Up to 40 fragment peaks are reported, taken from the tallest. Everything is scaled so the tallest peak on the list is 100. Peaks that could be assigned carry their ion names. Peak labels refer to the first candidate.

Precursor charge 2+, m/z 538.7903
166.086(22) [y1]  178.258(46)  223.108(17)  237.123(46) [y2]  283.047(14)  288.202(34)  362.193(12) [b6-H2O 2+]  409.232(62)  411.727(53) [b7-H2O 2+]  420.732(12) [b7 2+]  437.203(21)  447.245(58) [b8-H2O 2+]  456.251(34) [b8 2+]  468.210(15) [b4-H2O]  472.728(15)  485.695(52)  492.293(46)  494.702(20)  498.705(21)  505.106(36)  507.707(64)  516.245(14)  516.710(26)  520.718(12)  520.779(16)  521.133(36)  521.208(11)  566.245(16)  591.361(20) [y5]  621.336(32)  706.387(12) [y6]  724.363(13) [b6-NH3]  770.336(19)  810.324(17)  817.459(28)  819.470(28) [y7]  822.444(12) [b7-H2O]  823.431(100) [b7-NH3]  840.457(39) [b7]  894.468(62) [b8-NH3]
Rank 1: QELDRVVAF (99%)
Elemental formula: C48H77N13O15
Precursor error: -0.2 ppm
Bond coverage: 5 of 8
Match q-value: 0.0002
Source protein: N-acylglucosamine 2-epimerase (RENBP, P51606)
Position in protein: 27-35
Species: Homo sapiens
Observed mass: 1075.566 Da

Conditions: Sample: Homo sapiens. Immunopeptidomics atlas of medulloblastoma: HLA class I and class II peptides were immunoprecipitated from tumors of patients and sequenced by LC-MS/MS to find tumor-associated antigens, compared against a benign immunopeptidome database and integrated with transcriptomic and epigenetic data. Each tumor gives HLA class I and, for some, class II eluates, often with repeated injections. Conditions of this sample: material: brain tumor tissue; clinical group: medulloblastoma; extract: HLA class I immunoprecipitation (W6/32). Was there a digestion step? No, the peptides were measured without protease treatment. The mass spectrometer used was Orbitrap Fusion Lumos, with CID as the fragmentation method.